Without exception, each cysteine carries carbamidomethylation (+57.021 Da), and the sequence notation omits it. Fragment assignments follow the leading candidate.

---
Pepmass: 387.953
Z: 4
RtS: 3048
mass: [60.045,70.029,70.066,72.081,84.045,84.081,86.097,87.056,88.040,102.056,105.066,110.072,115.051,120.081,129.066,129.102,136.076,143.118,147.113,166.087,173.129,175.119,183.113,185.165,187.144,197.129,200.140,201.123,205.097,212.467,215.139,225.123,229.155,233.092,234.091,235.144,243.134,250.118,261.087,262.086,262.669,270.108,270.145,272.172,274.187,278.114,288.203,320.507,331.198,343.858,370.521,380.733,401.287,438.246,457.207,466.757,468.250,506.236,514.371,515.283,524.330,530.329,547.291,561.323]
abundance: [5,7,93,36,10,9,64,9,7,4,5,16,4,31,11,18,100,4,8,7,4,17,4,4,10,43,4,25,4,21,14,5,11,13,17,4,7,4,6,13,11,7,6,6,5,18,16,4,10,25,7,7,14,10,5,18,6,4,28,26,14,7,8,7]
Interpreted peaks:
- 175.119: y1 +R
- 274.187: y2 +V
- 524.330: y4 +HL
- 262.669: y4²⁺
- 331.198: y5²⁺ +H
- 380.733: y6²⁺ +V
- 438.246: y7²⁺ +D
- 466.757: y8²⁺ +G
- 515.283: y9²⁺ +P
- 343.858: y9³⁺
- 243.134: b2 +EI
- 225.123: b2-H2O
- 102.056: a1
- 215.139: a2
- 250.118: int YN-CO
- 270.108: int PGD
- 278.114: int YN
- 506.236: int PGDVH
- 70.066: imm. P
- 72.081: imm. V
- 84.045: imm. E-H2O
- 86.097: imm. L/I
- 87.056: imm. N
- 88.040: imm. D
- 110.072: imm. H
- 136.076: imm. Y
Sequence: EIYNPGDVHHLVR
Probability: 99%
Elemental formula: C69H105N21O20 | Explained intensity: 57% | Backbone bonds with an ion: 9 of 12 | Taxon: Cryptococcus neoformans | Precursor neutral mass: 1547.783 Da | Order taken from the database: E1-I2, Y3-N4, H10-L11

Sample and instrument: Sample origin: Cryptococcus neoformans VNI. Experimental condition: strain: clinical isolate 2807 (VNI); material: cytoplasmic protein extract of yeast cells; medium: minimal medium. The peptides result from digestion with trypsin. Run on Q Exactive HF.